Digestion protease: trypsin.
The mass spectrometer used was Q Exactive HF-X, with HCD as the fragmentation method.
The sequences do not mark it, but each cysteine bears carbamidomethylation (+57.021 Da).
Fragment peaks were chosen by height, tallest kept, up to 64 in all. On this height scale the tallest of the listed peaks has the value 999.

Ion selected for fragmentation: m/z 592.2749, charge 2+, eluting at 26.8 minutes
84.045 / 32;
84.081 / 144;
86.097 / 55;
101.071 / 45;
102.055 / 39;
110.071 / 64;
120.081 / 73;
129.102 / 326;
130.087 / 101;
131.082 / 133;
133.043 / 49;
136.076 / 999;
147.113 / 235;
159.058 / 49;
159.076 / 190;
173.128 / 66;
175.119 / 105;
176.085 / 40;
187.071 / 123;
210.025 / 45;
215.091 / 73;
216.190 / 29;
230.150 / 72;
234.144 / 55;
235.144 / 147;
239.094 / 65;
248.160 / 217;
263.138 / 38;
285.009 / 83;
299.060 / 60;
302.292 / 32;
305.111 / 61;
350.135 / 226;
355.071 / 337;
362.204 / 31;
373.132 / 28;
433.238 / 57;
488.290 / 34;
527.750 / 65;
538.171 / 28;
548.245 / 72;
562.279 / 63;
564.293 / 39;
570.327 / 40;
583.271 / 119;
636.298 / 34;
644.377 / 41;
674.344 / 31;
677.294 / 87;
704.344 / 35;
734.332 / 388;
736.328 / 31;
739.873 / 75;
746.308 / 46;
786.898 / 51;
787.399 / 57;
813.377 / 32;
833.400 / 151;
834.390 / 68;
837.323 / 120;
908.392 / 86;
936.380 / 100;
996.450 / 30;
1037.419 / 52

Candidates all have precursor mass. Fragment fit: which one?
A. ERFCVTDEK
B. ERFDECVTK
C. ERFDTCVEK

Which one? B, ERFDECVTK. Ion matches (b and y): 4 for A, 9 for B and 6 for C.

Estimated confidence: 99%
Peak identities:
84.045 → imm(E-H2O)
84.081 → imm(K-NH3)
102.055 → a1
120.081 → imm(F)
129.102 → y1-H2O
130.087 → y1-NH3
133.043 → imm(C(cam))
147.113 → y1
230.150 → y2-H2O
248.160 → y2
527.750 → y8 2+
548.245 → b4
583.271 → parent-H2O 2+
636.298 → y5
677.294 → b5
837.323 → b6
908.392 → a7
936.380 → b7
1037.419 → b8